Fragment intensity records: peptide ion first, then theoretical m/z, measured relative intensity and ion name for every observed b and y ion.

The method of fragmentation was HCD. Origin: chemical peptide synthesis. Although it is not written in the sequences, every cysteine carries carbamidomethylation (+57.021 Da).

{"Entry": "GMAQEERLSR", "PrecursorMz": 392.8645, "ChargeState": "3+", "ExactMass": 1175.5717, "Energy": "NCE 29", "masses": [175.119, 189.069, 262.151, 266.172, 330.693, 375.235, 395.214, 459.244, 494.762], "heights": [5, 5, 2, 4, 8, 2, 6, 14, 100], "label": ["y1", "b2", "y2", "y4²⁺", "y5²⁺", "y3", "y6²⁺", "y7²⁺", "y8²⁺"]}

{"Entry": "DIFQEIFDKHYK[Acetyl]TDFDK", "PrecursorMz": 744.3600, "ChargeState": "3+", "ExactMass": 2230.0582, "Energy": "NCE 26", "masses": [147.113, 229.118, 262.140, 376.187, 409.208, 504.245, 612.306, 625.283, 633.288, 669.820, 743.354, 799.896, 864.417, 911.936, 928.447, 985.470, 1001.981], "heights": [2, 28, 2, 7, 7, 2, 13, 5, 6, 11, 41, 48, 99, 2, 53, 2, 100], "label": ["y1", "b2", "y2", "b3", "y3", "b4", "y9²⁺", "y5", "b5", "y10²⁺", "y11²⁺", "y12²⁺", "y13²⁺", "b14²⁺", "y14²⁺", "b15²⁺", "y15²⁺"]}

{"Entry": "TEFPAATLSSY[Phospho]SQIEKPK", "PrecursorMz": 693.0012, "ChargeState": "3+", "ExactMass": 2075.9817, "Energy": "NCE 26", "masses": [147.113, 231.098, 244.166, 372.261, 378.166, 501.303, 614.387, 623.789, 680.331, 730.855, 766.374, 801.892, 829.478, 850.419, 923.953, 1072.507, 1159.539, 1246.572, 1359.656], "heights": [3, 63, 5, 3, 12, 3, 1, 2, 3, 5, 8, 11, 2, 100, 60, 1, 4, 6, 1], "label": ["y1", "b2", "y2", "y3", "b3", "y4", "y5", "y10²⁺", "y11²⁺", "y12²⁺", "y13²⁺", "y14²⁺", "y7", "y15²⁺", "y16²⁺", "y8", "y9", "y10", "y11"]}

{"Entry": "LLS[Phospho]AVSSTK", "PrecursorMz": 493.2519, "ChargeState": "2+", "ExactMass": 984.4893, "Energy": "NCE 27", "masses": [147.113, 227.175, 248.160, 335.193, 394.174, 422.225, 436.710, 521.293, 564.279, 592.330, 759.328, 872.412], "heights": [14, 41, 12, 8, 10, 35, 18, 22, 4, 24, 100, 12], "label": ["y1", "b2", "y2", "y3", "b3", "y4", "y8²⁺", "y5", "b5", "y6", "y7", "y8"]}

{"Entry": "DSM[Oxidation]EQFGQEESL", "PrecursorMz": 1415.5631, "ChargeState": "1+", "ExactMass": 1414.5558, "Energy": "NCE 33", "masses": [132.102, 203.066, 219.134, 348.177, 350.102, 477.219, 479.144, 605.278, 607.203, 662.299, 754.271, 809.368, 811.293, 937.426, 939.351, 1068.394], "heights": [3, 6, 15, 5, 69, 8, 97, 4, 100, 11, 92, 27, 28, 10, 22, 14], "label": ["y1", "b2", "y2", "y3", "b3", "y4", "b4", "y5", "b5", "y6", "b6", "y7", "b7", "y8", "b8", "b9"]}

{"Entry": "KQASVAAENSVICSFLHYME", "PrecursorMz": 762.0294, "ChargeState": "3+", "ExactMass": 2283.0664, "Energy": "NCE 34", "masses": [110.071, 148.060, 257.161, 279.101, 328.198, 328.690, 393.211, 415.230, 442.164, 450.233, 493.749, 514.298, 543.723, 579.223, 585.336, 600.265, 656.373, 692.307, 693.315, 785.415, 839.376, 899.458, 921.962, 926.408, 986.490, 1003.494, 1085.559, 1086.438, 1198.643, 1199.522, 1298.591], "heights": [74, 100, 6, 26, 17, 13, 9, 8, 9, 13, 72, 42, 7, 93, 64, 5, 74, 29, 8, 90, 13, 30, 22, 36, 59, 12, 48, 59, 12, 56, 9], "label": ["imm H", "y1", "b2", "y2", "b3", "b7²⁺", "b8²⁺", "b4", "y3", "b9²⁺", "b10²⁺", "b5", "y8²⁺", "y4", "b6", "y9²⁺", "b7", "y5", "y11²⁺", "b8", "y6", "b9", "b17²⁺", "y7", "b10", "b18²⁺", "b11", "y8", "b12", "y9", "y10"]}

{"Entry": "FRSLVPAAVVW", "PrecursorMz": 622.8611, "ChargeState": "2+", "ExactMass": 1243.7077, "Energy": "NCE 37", "masses": [205.097, 304.166, 350.711, 386.229, 391.209, 421.748, 504.293, 603.361, 771.451, 842.488, 941.557, 1040.625], "heights": [57, 21, 7, 6, 1, 15, 4, 23, 23, 100, 62, 12], "label": ["y1", "y2", "b6²⁺", "b7²⁺", "b3", "b8²⁺", "b4", "b5", "b7", "b8", "b9", "b10"]}

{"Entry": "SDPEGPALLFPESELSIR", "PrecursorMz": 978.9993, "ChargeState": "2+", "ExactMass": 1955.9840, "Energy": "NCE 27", "masses": [175.119, 288.203, 300.119, 375.235, 429.162, 486.183, 488.319, 583.236, 617.362, 654.273, 704.394, 736.411, 764.922, 767.357, 833.436, 877.970, 880.441, 930.489, 1027.510, 1077.557, 1190.642, 1303.726, 1374.763, 1471.816, 1528.837, 1657.880], "heights": [4, 2, 2, 5, 4, 14, 4, 2, 2, 13, 5, 14, 11, 34, 3, 88, 36, 100, 24, 80, 56, 16, 3, 17, 11, 2], "label": ["y1", "y2", "b3", "y3", "b4", "b5", "y4", "b6", "y5", "b7", "y6", "y13²⁺", "y14²⁺", "b8", "y7", "y16²⁺", "b9", "y8", "b10", "y9", "y10", "y11", "y12", "y13", "y14", "y15"]}

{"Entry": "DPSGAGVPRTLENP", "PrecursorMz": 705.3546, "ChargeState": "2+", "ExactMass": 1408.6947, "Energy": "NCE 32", "masses": [116.071, 213.087, 230.114, 300.119, 357.140, 428.178, 469.738, 485.199, 526.280, 584.267, 590.801, 647.823, 729.389, 826.442, 837.421, 925.510, 938.469, 982.532, 1051.553, 1053.569, 1110.590, 1180.596, 1197.622, 1294.639], "heights": [38, 35, 12, 21, 14, 28, 2, 25, 1, 28, 6, 7, 8, 100, 2, 11, 5, 65, 5, 21, 40, 24, 28, 14], "label": ["y1", "b2", "y2", "b3", "b4", "b5", "b10²⁺", "b6", "b11²⁺", "b7", "b12²⁺", "b13²⁺", "y6", "y7", "b9", "y8", "b10", "y9", "b11", "y10", "y11", "b12", "y12", "b13"]}

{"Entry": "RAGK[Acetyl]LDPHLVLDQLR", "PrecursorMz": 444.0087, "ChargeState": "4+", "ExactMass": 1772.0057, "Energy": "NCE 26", "masses": [175.119, 228.140, 266.148, 285.167, 288.203, 322.690, 342.195, 416.262, 455.272, 459.251, 497.296, 515.793, 531.289, 545.822, 565.327, 568.357, 603.336, 621.870, 644.373, 659.878, 679.383, 683.383, 743.441, 856.525, 917.495], "heights": [22, 23, 3, 5, 38, 3, 4, 66, 76, 74, 26, 100, 72, 61, 95, 9, 9, 5, 20, 15, 15, 63, 18, 17, 3], "label": ["y1", "b4²⁺", "y4²⁺", "b3", "y2", "y5²⁺", "b6²⁺", "y3", "b4", "b8²⁺", "y8²⁺", "b9²⁺", "y4", "y9²⁺", "b10²⁺", "b5", "y10²⁺", "b11²⁺", "y5", "y11²⁺", "b12²⁺", "b6", "y6", "y7", "b8"]}

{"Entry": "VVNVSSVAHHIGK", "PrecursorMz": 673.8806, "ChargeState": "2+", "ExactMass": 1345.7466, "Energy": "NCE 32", "masses": [147.113, 199.144, 204.134, 313.187, 317.218, 412.255, 454.277, 468.257, 499.287, 515.775, 517.791, 574.812, 586.320, 591.336, 624.346, 662.373, 685.388, 756.425, 761.442, 848.474, 893.484, 935.506, 1030.543, 1034.574, 1143.627, 1148.617], "heights": [9, 51, 28, 96, 15, 13, 31, 9, 4, 2, 8, 34, 2, 25, 18, 29, 2, 2, 12, 35, 5, 100, 10, 19, 7, 41], "label": ["y1", "b2", "y2", "b3", "y3", "b4", "y4", "y9²⁺", "b5", "b10²⁺", "y10²⁺", "y11²⁺", "b6", "y5", "y12²⁺", "y6", "b7", "b8", "y7", "y8", "b9", "y9", "b10", "y10", "b11", "y11"]}